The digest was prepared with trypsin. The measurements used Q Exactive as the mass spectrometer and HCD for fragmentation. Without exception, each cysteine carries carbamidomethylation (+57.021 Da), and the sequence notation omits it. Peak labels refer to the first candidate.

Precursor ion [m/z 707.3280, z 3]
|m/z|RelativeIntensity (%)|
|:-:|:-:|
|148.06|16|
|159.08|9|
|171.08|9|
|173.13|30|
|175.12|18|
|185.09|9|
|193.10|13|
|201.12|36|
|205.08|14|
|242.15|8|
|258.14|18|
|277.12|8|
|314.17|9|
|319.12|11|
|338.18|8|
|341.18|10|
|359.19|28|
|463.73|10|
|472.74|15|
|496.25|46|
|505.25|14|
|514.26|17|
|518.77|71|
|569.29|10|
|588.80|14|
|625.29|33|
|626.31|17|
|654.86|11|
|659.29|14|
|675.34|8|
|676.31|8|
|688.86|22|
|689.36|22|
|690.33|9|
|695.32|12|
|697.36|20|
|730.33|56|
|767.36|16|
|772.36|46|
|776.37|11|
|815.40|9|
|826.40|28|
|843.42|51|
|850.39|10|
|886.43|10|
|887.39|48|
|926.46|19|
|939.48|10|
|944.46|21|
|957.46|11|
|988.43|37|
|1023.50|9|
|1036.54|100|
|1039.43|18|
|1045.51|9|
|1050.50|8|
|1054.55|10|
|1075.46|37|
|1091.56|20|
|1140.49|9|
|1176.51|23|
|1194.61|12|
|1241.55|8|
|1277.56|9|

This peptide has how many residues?
Its length is 20 residues.

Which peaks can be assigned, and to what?
| m/z | ion |
|---|---|
| 175.12 | y1 |
| 338.18 | y2 |
| 496.25 | y4 |
| 625.29 | y5 |
| 772.36 | y6 |
| 887.39 | y7 |
| 988.43 | y8 |
| 1075.46 | y9 |
| 1176.51 | y10 |
| 1277.56 | y11 |
| 659.29 | b7 |
| 730.33 | b8 |
| 843.42 | b9 |
| 944.46 | b10 |
| 472.74 | b10 2+ |
| 1045.51 | b11 |
| 926.46 | b10-H2O |
| 463.73 | b10-H2O 2+ |
| 514.26 | b11-H2O 2+ |
| 159.08 | GT internal |
| 277.12 | FE internal |

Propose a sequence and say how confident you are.
KATADGDALTTSTDFEGTYR [0.99]

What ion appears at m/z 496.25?
m/z 496.25 is due to y4, that is, the last 4 residues (GTYR), charge 1+.

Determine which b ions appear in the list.
b7, b8, b9, b10 and b11.

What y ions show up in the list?
y1, y2, y4, y5, y6, y7, y8, y9, y10 and y11.

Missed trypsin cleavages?
No cut occurred after K1, so the count is 1.